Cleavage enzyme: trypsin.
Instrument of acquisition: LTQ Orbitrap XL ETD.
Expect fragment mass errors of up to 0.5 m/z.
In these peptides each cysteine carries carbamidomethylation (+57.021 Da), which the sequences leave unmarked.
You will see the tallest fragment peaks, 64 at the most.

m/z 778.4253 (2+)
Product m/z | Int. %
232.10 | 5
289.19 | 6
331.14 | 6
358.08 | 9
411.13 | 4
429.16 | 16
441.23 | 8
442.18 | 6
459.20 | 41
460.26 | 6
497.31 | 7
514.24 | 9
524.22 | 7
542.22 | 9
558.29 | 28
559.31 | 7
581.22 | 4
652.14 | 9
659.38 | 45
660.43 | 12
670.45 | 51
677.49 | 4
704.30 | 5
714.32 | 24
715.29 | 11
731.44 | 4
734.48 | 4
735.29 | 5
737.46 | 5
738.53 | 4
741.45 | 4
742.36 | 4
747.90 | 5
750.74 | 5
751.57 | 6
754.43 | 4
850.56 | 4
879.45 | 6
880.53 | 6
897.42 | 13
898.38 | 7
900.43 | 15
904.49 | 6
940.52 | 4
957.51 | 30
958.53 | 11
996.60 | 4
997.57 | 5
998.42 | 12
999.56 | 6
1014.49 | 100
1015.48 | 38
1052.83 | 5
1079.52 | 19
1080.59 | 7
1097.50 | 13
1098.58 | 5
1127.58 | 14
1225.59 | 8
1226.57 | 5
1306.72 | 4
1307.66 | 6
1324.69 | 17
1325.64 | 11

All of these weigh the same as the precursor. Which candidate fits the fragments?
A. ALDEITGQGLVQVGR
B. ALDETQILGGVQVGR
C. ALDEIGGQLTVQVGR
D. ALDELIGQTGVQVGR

C
The b and y ion matches total 12 for A, 12 for B, 16 for C and 12 for D.

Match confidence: very strong, 99%
Matched peaks: y2+ 232.10, y3+ 331.14, y4+ 459.20, y5+ 558.29, y6+ 659.38, y8+ 900.43, y9+ 957.51, y10+ 1014.49, y11+ 1127.58, b4+ 429.16, b5+ 542.22, b9+ 897.42, b10+ 998.42, b11+ 1097.50, b12+ 1225.59, b13+ 1324.69, y4-H2O+ 441.23, y7-H2O+ 754.43, y9-NH3+ 940.52, y10-H2O+ 996.60, y10-NH3+ 997.57, b4-H2O+ 411.13, b5-H2O+ 524.22, b6-H2O+ 581.22, b9-H2O+ 879.45, b11-H2O+ 1079.52, b13-H2O+ 1306.72, b13-NH3+ 1307.66, a5+ 514.24, y4+ M+1 460.26, y5+ M+1 559.31, y6+ M+1 660.43, b9+ M+1 898.38, y9+ M+1 958.53, b10+ M+1 999.56, y10+ M+1 1015.48, b11+ M+1 1098.58, b12+ M+1 1226.57, b13+ M+1 1325.64